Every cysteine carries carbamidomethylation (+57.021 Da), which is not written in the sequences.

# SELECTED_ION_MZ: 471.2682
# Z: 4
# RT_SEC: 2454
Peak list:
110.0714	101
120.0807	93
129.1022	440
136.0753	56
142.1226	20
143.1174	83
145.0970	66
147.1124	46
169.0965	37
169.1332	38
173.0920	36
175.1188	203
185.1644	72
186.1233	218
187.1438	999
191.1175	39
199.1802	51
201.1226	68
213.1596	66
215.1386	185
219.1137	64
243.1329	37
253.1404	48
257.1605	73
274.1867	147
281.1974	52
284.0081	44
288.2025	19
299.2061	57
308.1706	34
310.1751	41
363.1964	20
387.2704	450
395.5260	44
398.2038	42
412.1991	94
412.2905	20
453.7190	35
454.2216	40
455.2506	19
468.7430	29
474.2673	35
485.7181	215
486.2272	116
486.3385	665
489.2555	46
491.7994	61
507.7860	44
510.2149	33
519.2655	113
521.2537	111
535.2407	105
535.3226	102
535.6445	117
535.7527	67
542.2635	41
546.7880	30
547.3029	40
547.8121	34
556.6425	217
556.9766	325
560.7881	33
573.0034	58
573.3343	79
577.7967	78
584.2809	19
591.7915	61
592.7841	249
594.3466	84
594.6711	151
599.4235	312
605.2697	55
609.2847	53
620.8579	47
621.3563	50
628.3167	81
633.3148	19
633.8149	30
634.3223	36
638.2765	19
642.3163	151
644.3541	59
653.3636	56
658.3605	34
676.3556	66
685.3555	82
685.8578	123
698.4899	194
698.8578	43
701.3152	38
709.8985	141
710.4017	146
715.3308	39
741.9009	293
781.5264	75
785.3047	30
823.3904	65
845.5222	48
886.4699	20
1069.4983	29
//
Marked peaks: 110.0714 imm. H, 175.1188 y1, 185.1644 internal VI-CO, 186.1233 internal GK, 187.1438 a2, 213.1596 internal VI, 215.1386 b2, 243.1329 internal LE, 257.1605 y2-NH3, 274.1867 y2, 299.2061 internal LGK, 387.2704 y3, 395.5260 b10+++, 412.2905 internal LGKL, 486.3385 y4, 491.7994 y8++, 519.2655 b9++, 556.6425 y14+++, 556.9766 y14+++ isotope, 592.7841 b10++, 599.4235 y5, 633.3148 b11-H2O++, 642.3163 b11++, 653.3636 y11-CH4SO++, 676.3556 y11-H2O++, 685.3555 y11++, 685.8578 y11++ isotope, 698.4899 y6, 698.8578 b12++, 709.8985 y12-CH4SO++, 710.4017 y12-CH4SO++ isotope, 741.9009 y12++, 781.5264 y7-CH4SO, 845.5222 y7
Interpretation: TLGKLEEEHM(+15.99)VIVIVR
ID confidence: secure, 99%
Next best: n/a
Formula: C83H144N22O25S
Bond coverage: 11 of 15
Protein match: Putative RNA-binding protein 15B (RBM15B, Q8NDT2)
Protein positions: 872-887
Protein's organism: Homo sapiens
Neutral mass: 1881.044 Da
Order not fixed by the main ion series: T1-L2, G3-K4

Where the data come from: This one is from Homo sapiens. Digestion: trypsin. The spectra were recorded with HCD fragmentation.